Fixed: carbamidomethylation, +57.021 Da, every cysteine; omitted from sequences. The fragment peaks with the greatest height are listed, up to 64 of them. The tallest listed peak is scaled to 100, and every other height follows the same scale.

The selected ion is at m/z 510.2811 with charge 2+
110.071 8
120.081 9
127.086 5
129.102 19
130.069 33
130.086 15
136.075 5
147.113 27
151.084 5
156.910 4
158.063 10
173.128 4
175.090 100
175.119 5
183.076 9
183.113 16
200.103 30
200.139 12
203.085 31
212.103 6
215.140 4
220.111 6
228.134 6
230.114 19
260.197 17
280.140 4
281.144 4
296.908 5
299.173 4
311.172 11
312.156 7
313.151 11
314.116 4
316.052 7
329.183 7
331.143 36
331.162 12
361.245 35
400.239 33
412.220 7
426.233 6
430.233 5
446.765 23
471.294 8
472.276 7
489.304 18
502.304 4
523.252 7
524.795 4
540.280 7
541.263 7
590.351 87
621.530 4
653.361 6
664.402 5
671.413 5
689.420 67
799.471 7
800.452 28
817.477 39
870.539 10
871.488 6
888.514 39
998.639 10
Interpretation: MAQVTQTLK
Confidence: 99%
Elemental formula: C43H78N12O14S; Calculated monoisotopic mass: 1018.5481 Da
Fragment ions: 129.102 = y1-H2O; 130.086 = y1-NH3; 147.113 = y1; 175.090 = a2; 200.103 = internal AQ; 200.139 = internal QV-CO; 203.085 = b2; 212.103 = internal TQ-H2O; 215.140 = internal TL; 228.134 = internal QV; 230.114 = internal TQ; 260.197 = y2; 299.173 = internal AQV; 311.172 = internal QVT-H2O; 313.151 = internal TQT-H2O; 314.116 = b3-NH3; 329.183 = internal QVT; 331.143 = b3; 331.162 = internal TQT; 361.245 = y3; 400.239 = y7-H2O(2+); 430.233 = internal VTQT; 471.294 = y4-H2O; 472.276 = y4-NH3; 489.304 = y4; 590.351 = y5; 671.413 = y6-H2O; 689.420 = y6; 799.471 = y7-H2O; 800.452 = y7-NH3; 817.477 = y7; 871.488 = y8-NH3; 888.514 = y8

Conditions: Proteins were digested with trypsin. For these measurements the instrument was Q Exactive.